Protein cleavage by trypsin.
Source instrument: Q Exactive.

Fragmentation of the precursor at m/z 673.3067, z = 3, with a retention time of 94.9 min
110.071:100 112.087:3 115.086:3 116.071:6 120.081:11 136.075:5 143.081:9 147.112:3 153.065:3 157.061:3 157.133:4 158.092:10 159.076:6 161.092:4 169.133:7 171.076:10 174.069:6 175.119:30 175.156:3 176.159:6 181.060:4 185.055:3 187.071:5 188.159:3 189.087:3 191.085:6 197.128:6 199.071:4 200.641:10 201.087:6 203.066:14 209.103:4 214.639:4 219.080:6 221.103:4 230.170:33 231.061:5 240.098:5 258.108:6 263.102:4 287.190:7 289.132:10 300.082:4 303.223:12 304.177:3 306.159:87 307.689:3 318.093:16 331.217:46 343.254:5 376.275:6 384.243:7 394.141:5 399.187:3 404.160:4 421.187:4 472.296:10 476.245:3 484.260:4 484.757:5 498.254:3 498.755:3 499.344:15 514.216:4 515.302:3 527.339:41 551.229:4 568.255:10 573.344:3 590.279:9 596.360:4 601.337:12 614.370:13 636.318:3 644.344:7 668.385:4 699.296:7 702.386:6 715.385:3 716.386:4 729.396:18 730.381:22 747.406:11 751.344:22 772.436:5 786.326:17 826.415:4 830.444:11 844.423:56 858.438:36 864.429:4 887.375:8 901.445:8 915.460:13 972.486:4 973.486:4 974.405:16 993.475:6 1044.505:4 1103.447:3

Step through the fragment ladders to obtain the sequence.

With m/z 673.3067 and charge 3+, the precursor has a neutral mass of 2016.898 Da.

y series, C-terminal end first, starting from the mass of water plus a proton (19.018):
y1 175.119: +156.101 = R
y2 306.159: +131.040 = M
y3 421.187: +115.028 = D
y4 568.255: +147.068 = F
y5 699.296: +131.041 = M
y6 786.326: +87.030 = S
y7 887.375: +101.049 = T
y8 974.405: +87.030 = S
y9 1103.447: +129.042 = E
MH+ minus the last y ion: 914.46 = an unassigned stretch

The b-ion series, read from the N-terminus, with a start of 1.007 (one proton):
b1 331.217: +330.210 = T with the terminal +229.16
b3 527.339: +196.122 = a gap that could be P + V
b4 614.370: +87.031 = S
b5 729.396: +115.026 = D
b6 844.423: +115.027 = D
b7 915.460: +71.037 = A
b8 1044.505: +129.045 = E

Partial sequence: [+229.1629]-T(196.122 Da)SDDAESTSMFDMR.

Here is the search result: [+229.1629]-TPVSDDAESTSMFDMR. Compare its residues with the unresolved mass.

Gap 196.122 -> PV (196.121)
Peptide mass: 2016.897 Da (calculated).

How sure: 0.99
Peaks accounted for: 306.159 y2; 844.423 b6; 331.217 b1; 527.339 b3; 230.170 tag ion; 175.119 y1; 729.396 b5; 786.326 y6; 318.093 internal SDD; 974.405 y8; 499.344 a3; 203.066 internal SD; 915.460 b7; 614.370 b4; 303.223 a1; 120.081 F immonium; 289.132 y2-NH3; 158.092 y1-NH3; 568.255 y4; 171.076 internal ST-H2O; 887.375 y7; 699.296 y5; 169.133 internal PV-CO; 191.085 internal SM-CO; 159.076 internal DA-CO; 201.087 internal AE; 197.128 internal PV; 219.080 internal SM; 394.141 internal MFD; 231.061 internal DD; 187.071 internal DA; 1044.505 b8; 404.160 y3-NH3; 421.187 y3; 263.102 internal FD; 161.092 internal ST-CO; 826.415 b6-H2O; 596.360 b4-H2O; 514.216 internal PVSDD; 300.082 internal SDD-H2O; 551.229 y4-NH3; 112.087 R-NH3 immonium; 189.087 internal ST; 1103.447 y9; 185.055 internal SD-H2O; 399.187 internal PVSD